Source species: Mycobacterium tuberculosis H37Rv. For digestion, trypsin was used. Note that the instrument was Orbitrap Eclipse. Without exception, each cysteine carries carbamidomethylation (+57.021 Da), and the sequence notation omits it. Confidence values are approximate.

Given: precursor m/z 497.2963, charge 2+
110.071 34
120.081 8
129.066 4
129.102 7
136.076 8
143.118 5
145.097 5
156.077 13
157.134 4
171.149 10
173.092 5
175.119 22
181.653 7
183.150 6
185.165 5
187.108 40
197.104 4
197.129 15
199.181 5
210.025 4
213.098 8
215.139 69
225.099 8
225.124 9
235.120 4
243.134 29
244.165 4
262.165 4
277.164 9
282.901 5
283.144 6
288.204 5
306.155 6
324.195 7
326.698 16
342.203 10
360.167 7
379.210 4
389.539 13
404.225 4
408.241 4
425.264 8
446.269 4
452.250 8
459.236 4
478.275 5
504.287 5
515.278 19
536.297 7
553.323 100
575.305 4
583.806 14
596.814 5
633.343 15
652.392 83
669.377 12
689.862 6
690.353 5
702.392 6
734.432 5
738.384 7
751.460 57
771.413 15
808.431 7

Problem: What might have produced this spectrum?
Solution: EIVVGAHLR
Posterior probability: 0.99

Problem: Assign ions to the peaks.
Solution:
m/z 553.323: y5
m/z 652.392: y6
m/z 215.139: a2
m/z 751.460: y7
m/z 110.071: imm H
m/z 243.134: b2
m/z 175.119: y1
m/z 326.698: y6(2+)
m/z 342.203: b3
m/z 277.164: y5(2+)
m/z 225.124: b2-H2O
m/z 425.264: y3
m/z 324.195: b3-H2O
m/z 536.297: y5-NH3
m/z 734.432: y7-NH3
m/z 288.204: y2
m/z 408.241: y3-NH3
m/z 129.066: int GA
m/z 379.210: int GAHL

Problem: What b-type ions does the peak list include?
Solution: b2 and b3.

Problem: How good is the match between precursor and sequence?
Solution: Using the theoretical m/z of 497.2956, one obtains an error of +1.3 ppm.

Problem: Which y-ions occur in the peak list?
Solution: y1, y2, y3, y5, y6 and y7.